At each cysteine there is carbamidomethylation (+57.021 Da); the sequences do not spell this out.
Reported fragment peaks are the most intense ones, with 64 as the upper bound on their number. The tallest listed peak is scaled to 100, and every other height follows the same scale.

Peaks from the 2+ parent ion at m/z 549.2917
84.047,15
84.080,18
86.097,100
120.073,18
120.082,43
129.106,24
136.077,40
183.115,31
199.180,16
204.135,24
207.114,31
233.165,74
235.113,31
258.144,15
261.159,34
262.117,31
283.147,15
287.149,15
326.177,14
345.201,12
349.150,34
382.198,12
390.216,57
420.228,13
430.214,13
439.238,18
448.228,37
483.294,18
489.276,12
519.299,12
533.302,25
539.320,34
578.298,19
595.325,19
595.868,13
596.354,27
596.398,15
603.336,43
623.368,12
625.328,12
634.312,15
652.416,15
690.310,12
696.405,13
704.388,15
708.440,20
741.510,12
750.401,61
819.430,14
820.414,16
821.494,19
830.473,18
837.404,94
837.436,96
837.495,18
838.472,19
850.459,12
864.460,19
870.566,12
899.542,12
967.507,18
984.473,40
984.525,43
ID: IFSFNVWGK
How sure: almost certain
Other candidates: n/a
Formula: C55H76N12O12
Mass error: -1.6 ppm
Intensity explained: 36%
Bond coverage: 6 of 8
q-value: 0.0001
Source protein: B-cell receptor-associated protein 29 (BCAP29, Q9UHQ4)
Location: 35-43
Protein's organism: Homo sapiens
Peak annotations: 84.080 is immonium K-17, 86.097 is immonium L/I, 120.082 is immonium F, 204.135 is y2, 233.165 is a2, 261.159 is b2, 390.216 is y3, 489.276 is y4, 603.336 is y5, 750.401 is y6, 819.430 is y7-18, 820.414 is y7-17, 837.436 is y7

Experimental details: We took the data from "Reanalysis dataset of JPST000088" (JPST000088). The material is from Homo sapiens. Enzymatic digestion was performed using trypsin. Recorded on TripleTOF 5600.